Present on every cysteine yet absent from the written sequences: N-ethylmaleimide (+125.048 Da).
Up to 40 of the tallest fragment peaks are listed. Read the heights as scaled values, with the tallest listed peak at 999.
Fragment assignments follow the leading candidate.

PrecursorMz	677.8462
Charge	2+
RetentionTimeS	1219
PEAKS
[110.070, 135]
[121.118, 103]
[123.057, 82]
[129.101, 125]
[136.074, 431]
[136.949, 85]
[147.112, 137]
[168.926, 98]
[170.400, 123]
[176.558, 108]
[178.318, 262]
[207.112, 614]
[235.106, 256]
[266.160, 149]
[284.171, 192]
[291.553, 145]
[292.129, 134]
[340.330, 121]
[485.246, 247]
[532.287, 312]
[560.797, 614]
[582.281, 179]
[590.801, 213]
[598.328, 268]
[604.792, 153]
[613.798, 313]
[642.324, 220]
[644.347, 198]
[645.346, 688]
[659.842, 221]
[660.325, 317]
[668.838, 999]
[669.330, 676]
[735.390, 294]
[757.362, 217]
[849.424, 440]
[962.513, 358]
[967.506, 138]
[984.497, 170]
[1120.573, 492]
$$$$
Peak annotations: 147.112 = y_1 +K, 284.171 = y_2 +H, 485.246 = y_4 +NS, 598.328 = y_5 +L, 735.390 = y_6 +H, 849.424 = y_7 +N, 962.513 = y_8 +L, 532.287 = y_9++ +T, 1120.573 = y_10 +G, 560.797 = y_10++, 642.324 = y_11++ +Y, 235.106 = b_2 +AY, 292.129 = b_3 +G, 757.362 = b_7, 984.497 = b_9 +LN, 604.792 = b_11++ +SH, 129.101 = y_1-H2O, 266.160 = y_2-H2O, 207.112 = a_2, 668.838 = precursor-H2O++, 669.330 = precursor-NH3++, 110.070 = imm H, 136.074 = imm Y
Likeliest peptide: AYGTLNHLNSHK
Estimated confidence: 99%
Also possible: none
Formula: C59H91N19O18
Calculated mass: 1353.6789 Da
Precursor mass error: -0.8 ppm
Explained intensity: 69%
Bonds covered: 11 of 11
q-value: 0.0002
Measured neutral mass: 1353.678 Da
Order taken from the database: none

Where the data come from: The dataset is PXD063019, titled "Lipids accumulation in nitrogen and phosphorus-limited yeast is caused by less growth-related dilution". Organisms in this study: Yarrowia lipolytica and Rhodotorula toruloides. Recorded for this sample: strain: IFO0880; material: cells; method: label-free data-dependent acquisition, Orbitrap Fusion Lumos. The proteins had been digested by trypsin. Precursor fragmentation: HCD.